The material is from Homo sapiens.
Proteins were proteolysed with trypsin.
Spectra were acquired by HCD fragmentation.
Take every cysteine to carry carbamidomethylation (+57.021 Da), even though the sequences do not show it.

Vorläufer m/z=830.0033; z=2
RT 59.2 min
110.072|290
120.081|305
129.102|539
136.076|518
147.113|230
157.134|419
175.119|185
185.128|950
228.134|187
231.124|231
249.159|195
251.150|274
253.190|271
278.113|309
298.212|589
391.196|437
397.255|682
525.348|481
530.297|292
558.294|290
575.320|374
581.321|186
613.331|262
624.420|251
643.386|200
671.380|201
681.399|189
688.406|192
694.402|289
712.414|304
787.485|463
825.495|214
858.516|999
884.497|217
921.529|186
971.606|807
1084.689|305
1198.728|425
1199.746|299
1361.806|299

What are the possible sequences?
LALYNLLAYVKHLK
Assignment confidence: near certain

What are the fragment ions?
Imm-H 110.072 | y1-H2O 129.102 | Imm-Y 136.076 | y1 147.113 | a2 157.134 | b2 185.128 | int NL 228.134 | int HL 251.150 | int YN 278.113 | b3 298.212 | int LYN 391.196 | y3 397.255 | y4 525.348 | b5-NH3 558.294 | b5 575.320 | y5 624.420 | b6-NH3 671.380 | y11^2+ 681.399 | b6 688.406 | y6 787.485 | y7 858.516 | y8 971.606 | y9 1084.689 | y10 1198.728 | y11 1361.806

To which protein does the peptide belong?
Interferon-induced protein with tetratricopeptide repeats 5 (IFIT5, Q13325), residues 51 to 64.

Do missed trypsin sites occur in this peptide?
1 altogether: after K11.

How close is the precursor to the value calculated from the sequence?
The error is +0.1 ppm, given a calculated m/z of 830.0033.